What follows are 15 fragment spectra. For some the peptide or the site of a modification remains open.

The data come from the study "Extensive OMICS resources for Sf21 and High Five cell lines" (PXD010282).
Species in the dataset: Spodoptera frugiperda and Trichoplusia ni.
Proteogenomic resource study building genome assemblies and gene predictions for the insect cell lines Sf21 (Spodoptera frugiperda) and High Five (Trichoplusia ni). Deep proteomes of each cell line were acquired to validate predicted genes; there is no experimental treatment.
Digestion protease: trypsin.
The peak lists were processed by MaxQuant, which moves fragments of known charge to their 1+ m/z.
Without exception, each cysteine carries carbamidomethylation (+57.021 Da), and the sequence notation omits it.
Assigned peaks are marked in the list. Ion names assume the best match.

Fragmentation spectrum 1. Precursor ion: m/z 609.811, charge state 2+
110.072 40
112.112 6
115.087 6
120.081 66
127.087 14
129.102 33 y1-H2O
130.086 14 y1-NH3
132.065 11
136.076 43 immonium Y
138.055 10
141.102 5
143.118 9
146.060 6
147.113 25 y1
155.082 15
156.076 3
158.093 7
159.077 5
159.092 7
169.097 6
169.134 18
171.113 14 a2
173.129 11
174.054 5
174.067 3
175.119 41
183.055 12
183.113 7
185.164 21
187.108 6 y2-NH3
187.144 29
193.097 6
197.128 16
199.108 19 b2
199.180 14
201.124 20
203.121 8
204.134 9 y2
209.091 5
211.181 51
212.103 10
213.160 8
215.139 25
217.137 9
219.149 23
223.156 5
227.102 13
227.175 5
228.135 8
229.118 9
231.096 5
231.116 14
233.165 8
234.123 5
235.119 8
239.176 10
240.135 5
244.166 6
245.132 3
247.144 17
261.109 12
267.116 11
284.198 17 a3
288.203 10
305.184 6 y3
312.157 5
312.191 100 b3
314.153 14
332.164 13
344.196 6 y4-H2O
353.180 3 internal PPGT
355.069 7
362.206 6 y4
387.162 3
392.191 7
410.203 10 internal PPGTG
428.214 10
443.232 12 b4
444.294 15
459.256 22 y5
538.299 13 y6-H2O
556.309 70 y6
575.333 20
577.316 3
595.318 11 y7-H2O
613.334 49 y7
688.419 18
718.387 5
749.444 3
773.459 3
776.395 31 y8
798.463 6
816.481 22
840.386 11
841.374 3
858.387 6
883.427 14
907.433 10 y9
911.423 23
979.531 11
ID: [Formyl]-GILMYGPPGTGK
Chance of being right: 0.90
Competing matches: none close

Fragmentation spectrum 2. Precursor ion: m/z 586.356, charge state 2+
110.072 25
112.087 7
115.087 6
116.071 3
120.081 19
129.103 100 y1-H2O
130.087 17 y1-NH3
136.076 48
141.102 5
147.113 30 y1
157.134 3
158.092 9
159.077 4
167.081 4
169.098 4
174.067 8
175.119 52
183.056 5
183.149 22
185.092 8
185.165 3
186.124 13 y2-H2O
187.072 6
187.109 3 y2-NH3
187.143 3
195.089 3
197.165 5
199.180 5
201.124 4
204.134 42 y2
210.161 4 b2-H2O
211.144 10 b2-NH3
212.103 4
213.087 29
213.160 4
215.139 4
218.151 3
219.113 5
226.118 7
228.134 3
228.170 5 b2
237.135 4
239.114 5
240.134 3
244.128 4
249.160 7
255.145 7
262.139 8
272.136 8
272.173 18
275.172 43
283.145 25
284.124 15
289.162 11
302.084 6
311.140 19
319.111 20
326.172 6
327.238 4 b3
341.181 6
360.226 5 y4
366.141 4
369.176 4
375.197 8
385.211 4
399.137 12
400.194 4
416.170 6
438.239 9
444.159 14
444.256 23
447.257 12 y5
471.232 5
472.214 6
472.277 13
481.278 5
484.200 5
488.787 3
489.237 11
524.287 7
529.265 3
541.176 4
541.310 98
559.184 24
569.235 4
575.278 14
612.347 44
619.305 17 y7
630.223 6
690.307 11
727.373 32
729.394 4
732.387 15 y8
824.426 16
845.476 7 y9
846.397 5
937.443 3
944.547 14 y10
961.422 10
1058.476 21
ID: KVVLIGDSGVGK
Chance of being right: 0.90
Competing matches: none close

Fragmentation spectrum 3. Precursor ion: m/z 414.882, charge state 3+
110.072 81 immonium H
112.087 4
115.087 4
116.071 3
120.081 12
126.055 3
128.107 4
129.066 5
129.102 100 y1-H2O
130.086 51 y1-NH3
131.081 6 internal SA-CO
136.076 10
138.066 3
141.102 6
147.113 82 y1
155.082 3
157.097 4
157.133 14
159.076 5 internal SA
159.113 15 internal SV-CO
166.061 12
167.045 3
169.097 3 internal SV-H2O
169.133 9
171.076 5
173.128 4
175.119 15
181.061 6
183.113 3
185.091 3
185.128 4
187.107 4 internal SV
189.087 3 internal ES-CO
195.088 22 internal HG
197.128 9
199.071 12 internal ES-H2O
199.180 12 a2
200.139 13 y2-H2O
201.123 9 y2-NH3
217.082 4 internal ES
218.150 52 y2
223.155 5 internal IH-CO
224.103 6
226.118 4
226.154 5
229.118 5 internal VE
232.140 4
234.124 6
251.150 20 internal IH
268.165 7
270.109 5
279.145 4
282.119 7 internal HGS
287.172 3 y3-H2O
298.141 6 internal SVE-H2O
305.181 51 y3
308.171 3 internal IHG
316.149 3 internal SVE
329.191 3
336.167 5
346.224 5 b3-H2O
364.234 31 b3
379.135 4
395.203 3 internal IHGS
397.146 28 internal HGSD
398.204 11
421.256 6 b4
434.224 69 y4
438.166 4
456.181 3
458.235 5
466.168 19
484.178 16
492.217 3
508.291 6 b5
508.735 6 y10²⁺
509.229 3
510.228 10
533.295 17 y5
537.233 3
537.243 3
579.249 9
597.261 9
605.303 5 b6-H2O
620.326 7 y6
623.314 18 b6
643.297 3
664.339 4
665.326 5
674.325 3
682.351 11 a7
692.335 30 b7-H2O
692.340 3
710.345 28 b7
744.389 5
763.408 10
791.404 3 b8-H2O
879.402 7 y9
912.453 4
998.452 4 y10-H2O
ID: IIHGSDSVESAK
Chance of being right: 0.99
Competing matches: none close

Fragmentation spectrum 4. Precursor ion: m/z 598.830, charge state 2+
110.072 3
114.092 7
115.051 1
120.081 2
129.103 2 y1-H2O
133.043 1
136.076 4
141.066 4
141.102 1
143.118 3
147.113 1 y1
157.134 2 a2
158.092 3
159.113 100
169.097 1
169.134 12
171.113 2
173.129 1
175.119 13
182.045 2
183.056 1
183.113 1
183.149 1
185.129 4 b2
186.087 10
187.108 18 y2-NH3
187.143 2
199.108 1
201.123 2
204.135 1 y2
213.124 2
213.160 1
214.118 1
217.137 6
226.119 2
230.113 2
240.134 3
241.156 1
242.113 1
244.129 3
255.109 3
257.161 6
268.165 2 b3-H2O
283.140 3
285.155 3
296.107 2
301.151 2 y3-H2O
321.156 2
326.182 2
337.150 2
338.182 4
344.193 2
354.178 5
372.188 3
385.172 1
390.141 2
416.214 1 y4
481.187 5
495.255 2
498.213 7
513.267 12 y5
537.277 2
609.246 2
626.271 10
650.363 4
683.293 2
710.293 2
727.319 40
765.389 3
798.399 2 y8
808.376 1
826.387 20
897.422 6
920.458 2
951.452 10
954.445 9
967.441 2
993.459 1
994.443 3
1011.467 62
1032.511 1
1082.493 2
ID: LATLGIDPPN[Deamidated]GK
Chance of being right: 0.25
Competing matches: none close

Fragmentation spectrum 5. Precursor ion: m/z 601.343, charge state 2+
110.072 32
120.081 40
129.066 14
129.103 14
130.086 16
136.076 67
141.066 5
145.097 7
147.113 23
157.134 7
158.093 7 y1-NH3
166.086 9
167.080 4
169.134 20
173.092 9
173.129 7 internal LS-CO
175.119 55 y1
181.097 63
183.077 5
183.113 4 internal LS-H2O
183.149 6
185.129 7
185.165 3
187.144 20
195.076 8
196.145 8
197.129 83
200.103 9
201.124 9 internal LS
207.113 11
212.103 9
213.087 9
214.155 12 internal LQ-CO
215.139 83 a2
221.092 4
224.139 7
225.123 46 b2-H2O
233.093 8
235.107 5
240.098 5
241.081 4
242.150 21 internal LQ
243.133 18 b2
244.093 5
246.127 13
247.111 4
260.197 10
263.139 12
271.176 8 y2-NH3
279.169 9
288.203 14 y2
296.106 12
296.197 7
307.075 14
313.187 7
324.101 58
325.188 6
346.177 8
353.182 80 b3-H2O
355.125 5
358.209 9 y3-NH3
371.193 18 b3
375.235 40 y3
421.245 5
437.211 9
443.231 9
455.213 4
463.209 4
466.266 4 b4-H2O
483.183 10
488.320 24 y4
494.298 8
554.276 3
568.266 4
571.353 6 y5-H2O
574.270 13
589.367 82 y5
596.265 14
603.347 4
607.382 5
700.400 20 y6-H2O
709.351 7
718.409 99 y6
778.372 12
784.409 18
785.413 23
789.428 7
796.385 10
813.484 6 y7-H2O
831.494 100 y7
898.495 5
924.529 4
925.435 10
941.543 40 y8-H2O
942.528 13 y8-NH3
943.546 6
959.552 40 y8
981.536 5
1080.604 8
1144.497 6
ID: ELQLETLSIR
Chance of being right: 0.99
Competing matches: none close

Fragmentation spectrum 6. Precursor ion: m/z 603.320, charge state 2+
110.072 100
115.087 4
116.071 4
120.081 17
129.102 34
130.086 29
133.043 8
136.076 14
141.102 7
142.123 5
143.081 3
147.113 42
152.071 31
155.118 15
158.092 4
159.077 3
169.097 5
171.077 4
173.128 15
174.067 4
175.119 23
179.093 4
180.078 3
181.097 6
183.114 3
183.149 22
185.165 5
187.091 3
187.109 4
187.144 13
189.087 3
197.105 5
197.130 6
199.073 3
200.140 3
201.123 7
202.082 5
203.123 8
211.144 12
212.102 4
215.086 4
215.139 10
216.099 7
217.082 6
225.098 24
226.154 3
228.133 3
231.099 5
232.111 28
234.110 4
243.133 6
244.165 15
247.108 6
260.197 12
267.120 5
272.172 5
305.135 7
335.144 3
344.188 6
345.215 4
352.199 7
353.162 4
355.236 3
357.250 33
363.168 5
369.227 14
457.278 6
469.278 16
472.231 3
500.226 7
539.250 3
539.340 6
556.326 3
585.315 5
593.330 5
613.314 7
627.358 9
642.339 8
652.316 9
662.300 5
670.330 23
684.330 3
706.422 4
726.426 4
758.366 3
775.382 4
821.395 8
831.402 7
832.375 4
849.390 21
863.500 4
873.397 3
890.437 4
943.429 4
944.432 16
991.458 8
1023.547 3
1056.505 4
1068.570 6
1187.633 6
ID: unidentified

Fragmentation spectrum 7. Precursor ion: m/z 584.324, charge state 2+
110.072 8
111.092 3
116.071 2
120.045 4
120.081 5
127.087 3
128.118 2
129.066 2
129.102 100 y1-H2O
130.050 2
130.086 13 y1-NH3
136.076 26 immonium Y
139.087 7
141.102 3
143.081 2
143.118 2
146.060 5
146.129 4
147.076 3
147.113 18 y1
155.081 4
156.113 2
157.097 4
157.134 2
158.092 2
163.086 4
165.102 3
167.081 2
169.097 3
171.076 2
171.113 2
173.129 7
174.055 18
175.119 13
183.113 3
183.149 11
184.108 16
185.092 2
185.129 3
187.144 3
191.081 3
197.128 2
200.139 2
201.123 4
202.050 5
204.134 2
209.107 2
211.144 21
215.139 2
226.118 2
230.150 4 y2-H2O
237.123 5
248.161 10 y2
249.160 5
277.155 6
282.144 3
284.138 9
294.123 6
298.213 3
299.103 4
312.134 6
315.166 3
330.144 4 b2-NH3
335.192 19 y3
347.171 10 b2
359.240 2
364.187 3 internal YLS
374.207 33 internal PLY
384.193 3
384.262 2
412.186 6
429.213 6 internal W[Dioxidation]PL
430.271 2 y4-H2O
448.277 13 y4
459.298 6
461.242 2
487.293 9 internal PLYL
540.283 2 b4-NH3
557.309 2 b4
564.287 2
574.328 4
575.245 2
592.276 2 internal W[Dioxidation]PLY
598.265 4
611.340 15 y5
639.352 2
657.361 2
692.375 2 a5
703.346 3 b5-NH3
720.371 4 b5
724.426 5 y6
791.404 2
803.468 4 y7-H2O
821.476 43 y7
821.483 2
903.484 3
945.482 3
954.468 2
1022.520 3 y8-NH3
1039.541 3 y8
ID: KW[Dioxidation]PLYLSTK
Chance of being right: 0.90
Competing matches: none close

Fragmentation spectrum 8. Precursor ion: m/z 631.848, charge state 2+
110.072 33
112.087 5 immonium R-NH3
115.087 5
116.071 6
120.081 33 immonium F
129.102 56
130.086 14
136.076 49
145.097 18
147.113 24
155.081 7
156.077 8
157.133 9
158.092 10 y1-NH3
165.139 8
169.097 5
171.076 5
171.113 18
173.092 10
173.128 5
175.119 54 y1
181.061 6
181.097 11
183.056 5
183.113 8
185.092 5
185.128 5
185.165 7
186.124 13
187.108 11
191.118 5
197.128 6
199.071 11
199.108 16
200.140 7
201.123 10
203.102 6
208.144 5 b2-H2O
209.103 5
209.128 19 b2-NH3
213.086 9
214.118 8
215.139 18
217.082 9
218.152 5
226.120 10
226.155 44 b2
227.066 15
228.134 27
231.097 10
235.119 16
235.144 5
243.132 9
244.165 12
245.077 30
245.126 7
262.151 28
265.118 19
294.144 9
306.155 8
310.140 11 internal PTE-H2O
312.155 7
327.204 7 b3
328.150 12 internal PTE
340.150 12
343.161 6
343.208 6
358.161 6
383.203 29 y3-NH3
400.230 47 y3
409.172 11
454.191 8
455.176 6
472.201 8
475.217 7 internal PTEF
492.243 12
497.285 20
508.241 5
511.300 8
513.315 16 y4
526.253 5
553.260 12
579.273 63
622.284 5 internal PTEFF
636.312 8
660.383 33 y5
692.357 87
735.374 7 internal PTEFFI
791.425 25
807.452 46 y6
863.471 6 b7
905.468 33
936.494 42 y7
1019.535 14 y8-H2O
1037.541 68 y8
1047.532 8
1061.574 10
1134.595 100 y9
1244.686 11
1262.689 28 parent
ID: KPTEFFIPQR
Chance of being right: 0.99
Competing matches: none close

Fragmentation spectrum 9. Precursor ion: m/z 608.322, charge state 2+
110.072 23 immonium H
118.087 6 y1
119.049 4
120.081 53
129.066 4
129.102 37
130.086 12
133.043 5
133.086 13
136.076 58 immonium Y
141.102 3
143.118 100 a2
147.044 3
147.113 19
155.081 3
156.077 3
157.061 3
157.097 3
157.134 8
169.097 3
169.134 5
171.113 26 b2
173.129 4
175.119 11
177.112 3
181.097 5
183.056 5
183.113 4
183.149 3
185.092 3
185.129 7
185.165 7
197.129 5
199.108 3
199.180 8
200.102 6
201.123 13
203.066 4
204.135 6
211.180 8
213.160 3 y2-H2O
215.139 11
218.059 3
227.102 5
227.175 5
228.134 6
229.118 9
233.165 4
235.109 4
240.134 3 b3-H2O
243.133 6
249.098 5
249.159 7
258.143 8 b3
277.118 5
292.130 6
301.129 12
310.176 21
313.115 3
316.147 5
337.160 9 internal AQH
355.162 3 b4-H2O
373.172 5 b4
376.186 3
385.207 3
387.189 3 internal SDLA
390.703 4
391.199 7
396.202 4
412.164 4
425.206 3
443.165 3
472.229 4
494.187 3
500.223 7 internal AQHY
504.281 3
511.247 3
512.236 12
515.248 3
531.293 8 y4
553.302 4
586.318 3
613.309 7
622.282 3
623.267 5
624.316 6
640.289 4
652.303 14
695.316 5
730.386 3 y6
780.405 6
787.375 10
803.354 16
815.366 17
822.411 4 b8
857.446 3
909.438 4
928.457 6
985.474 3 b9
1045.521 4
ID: GISDLAQHYLV
Chance of being right: 0.85
Competing matches: none close

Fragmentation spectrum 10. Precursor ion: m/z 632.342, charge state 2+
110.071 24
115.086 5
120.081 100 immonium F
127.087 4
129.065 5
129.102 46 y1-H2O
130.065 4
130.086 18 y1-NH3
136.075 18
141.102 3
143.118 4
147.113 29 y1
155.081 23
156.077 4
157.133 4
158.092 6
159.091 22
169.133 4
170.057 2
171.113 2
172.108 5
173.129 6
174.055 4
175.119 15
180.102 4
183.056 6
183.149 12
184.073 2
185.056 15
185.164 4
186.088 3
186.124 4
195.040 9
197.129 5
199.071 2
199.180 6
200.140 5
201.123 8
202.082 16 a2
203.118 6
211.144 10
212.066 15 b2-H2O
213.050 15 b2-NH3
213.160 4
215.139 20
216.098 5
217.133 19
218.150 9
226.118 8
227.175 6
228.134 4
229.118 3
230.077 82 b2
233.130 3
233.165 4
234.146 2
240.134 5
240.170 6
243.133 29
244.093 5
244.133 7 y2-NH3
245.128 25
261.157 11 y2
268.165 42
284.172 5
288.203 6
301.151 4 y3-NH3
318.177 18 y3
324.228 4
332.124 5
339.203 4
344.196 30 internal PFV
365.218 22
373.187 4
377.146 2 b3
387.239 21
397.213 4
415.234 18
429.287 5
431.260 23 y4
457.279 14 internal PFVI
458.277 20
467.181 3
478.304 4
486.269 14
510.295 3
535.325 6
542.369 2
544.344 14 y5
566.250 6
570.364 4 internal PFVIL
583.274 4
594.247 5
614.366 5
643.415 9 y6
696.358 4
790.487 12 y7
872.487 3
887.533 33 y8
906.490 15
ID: DNFPFVILGNK
Chance of being right: 0.99
Competing matches: none close

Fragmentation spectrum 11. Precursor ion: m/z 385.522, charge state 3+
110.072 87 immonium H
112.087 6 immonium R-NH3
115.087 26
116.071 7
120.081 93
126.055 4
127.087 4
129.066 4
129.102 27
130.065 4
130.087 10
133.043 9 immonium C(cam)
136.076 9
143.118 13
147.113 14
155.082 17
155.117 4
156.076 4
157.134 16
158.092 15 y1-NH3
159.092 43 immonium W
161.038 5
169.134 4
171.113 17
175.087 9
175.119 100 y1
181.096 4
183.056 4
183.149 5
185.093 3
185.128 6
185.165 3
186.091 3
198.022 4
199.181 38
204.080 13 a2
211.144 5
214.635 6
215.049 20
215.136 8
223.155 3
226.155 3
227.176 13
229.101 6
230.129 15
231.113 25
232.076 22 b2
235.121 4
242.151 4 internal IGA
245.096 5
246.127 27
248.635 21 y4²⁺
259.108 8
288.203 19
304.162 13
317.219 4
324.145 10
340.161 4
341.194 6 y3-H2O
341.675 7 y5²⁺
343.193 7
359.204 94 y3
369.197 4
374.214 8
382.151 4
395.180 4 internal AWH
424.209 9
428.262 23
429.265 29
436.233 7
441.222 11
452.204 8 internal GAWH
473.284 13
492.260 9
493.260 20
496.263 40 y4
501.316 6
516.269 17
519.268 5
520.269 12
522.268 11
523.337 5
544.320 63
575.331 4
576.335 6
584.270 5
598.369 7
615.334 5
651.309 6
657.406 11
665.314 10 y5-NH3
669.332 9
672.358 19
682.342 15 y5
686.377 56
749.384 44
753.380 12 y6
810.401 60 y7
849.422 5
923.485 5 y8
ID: ACIGAWHPSR
Chance of being right: 0.99
Competing matches: none close

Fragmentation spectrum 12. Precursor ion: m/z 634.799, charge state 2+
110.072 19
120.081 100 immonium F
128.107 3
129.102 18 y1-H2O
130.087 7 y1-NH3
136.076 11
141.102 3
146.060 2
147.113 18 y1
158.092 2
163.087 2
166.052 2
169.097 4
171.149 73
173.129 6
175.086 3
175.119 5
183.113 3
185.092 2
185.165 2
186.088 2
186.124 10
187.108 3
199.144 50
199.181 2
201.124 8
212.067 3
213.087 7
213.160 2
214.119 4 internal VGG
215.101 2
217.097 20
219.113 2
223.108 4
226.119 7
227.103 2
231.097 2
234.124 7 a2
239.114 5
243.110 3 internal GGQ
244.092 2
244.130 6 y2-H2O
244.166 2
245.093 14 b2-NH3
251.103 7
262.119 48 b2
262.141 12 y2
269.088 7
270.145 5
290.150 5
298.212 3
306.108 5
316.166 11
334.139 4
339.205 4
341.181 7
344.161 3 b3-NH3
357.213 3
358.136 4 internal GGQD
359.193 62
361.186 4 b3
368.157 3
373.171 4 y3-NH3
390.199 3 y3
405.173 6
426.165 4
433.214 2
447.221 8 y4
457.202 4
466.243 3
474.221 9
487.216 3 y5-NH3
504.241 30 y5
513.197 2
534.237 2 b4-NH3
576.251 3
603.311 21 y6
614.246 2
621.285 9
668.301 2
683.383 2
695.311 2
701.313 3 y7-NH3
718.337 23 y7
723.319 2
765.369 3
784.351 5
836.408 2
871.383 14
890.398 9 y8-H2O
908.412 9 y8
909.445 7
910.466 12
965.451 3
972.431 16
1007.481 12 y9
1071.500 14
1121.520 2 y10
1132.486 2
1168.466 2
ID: FNVW[Trp->Kynurenin]DVGGQDK
Chance of being right: 0.90
Competing matches: none close

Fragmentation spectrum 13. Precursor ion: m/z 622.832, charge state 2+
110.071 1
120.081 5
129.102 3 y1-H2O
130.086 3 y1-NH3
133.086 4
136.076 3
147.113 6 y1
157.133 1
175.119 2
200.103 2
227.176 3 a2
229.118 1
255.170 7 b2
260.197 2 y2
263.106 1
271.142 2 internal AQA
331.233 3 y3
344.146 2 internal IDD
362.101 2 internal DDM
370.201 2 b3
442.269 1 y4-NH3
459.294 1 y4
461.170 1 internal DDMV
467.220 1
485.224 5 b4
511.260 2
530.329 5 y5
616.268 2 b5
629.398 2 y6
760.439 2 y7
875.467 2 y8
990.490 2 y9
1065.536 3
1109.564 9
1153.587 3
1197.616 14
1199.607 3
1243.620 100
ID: [Formyl]-LIDDMVAQAIK
Chance of being right: 0.90
Competing matches: none close

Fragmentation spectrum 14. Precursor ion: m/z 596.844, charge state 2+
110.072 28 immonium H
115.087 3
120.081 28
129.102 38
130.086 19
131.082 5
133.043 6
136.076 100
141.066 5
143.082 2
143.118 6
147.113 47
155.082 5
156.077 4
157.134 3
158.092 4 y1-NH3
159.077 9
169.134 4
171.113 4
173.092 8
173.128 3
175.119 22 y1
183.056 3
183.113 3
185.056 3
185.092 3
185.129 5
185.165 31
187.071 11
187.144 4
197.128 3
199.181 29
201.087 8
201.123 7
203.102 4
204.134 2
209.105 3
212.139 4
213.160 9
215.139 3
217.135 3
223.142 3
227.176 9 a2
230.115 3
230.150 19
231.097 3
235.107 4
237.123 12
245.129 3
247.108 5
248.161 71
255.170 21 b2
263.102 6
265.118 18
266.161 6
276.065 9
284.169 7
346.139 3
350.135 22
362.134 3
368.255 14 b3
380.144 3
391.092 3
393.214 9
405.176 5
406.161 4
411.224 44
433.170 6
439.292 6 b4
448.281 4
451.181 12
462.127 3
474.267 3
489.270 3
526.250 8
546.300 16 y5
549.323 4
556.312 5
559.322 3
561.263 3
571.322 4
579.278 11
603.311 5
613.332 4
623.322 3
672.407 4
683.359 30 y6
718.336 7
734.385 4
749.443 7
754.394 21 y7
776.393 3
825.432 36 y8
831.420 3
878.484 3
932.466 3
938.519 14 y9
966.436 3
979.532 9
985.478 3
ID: [Formyl]-IIIAAHGNSLR
Chance of being right: 0.45
Competing matches: [Formyl]-ILIAAHGNSLR, probability 0.45
The I/L forms fit the peaks equally well.

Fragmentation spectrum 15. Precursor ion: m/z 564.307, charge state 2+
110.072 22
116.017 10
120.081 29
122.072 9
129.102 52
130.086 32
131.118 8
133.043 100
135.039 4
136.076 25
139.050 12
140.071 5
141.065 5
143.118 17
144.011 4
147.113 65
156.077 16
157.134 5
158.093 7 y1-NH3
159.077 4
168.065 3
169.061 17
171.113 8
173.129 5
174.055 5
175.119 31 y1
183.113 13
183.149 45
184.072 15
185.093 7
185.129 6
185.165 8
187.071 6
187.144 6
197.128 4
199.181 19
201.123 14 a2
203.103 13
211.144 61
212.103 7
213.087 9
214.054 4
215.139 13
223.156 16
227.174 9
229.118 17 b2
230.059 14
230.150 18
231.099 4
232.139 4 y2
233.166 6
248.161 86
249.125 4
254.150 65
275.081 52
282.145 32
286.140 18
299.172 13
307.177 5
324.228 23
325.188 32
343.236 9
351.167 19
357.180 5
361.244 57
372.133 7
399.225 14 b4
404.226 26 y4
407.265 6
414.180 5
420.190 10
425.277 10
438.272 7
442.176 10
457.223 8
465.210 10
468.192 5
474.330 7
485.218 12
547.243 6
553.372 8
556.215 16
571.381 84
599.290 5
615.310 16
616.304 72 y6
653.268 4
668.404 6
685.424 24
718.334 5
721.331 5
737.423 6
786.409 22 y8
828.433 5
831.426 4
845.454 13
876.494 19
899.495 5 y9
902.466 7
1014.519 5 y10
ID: IDIGIPDATGR
Chance of being right: 0.90
Competing matches: none close